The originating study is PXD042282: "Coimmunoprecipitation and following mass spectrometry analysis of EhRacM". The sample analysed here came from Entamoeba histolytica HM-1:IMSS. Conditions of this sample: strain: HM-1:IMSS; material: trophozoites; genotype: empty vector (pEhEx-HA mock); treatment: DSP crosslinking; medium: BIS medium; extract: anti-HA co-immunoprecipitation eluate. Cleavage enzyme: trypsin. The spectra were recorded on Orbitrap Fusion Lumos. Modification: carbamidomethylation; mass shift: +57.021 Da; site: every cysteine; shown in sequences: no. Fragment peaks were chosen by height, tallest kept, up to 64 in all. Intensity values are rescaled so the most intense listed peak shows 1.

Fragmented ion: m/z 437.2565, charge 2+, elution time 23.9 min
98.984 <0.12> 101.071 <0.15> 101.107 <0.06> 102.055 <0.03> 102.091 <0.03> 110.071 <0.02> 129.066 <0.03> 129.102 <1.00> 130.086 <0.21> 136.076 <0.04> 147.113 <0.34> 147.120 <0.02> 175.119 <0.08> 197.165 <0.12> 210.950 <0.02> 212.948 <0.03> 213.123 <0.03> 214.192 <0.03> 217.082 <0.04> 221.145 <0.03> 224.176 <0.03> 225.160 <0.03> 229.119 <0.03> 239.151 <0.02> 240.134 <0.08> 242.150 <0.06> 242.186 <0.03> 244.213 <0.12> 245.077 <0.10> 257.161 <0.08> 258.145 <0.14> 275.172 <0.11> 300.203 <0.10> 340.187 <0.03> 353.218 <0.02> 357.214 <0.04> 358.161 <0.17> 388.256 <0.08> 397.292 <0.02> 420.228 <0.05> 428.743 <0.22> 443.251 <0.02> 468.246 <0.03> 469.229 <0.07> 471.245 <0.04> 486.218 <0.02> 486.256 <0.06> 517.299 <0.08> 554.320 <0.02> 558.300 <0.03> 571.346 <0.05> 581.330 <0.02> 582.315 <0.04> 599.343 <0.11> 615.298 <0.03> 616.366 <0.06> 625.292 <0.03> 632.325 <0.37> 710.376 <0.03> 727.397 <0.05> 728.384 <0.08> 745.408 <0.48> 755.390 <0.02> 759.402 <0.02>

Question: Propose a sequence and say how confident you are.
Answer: KLDELQK
Match probability: 0.99

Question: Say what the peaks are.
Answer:
  147.113 y1
  275.172 y2
  388.256 y3
  517.299 y4
  632.325 y5
  745.408 y6
  242.186 b2
  357.214 b3
  486.256 b4
  599.343 b5
  727.397 b6
  129.102 y1-H2O
  130.086 y1-NH3
  257.161 y2-H2O
  258.145 y2-NH3
  615.298 y5-NH3
  728.384 y6-NH3
  224.176 b2-H2O
  225.160 b2-NH3
  340.187 b3-NH3
  468.246 b4-H2O
  469.229 b4-NH3
  581.330 b5-H2O
  582.315 b5-NH3
  710.376 b6-NH3
  101.107 a1
  214.192 a2
  571.346 a5
  428.743 parent-NH3++
  217.082 DE-CO internal
  229.119 LD internal
  242.150 LQ internal
  245.077 DE internal
  358.161 LDE internal
  471.245 LDEL internal
  486.218 DELQ internal
  101.071 Q immonium
  102.055 E immonium

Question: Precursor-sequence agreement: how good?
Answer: A theoretical m/z of 437.2556 puts the error at +2.0 ppm.

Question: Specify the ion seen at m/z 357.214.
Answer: Ion b3 is the peak at m/z 357.214: the first 3 residues (KLD), charge 1+.

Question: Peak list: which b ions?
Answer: b2, b3, b4, b5 and b6.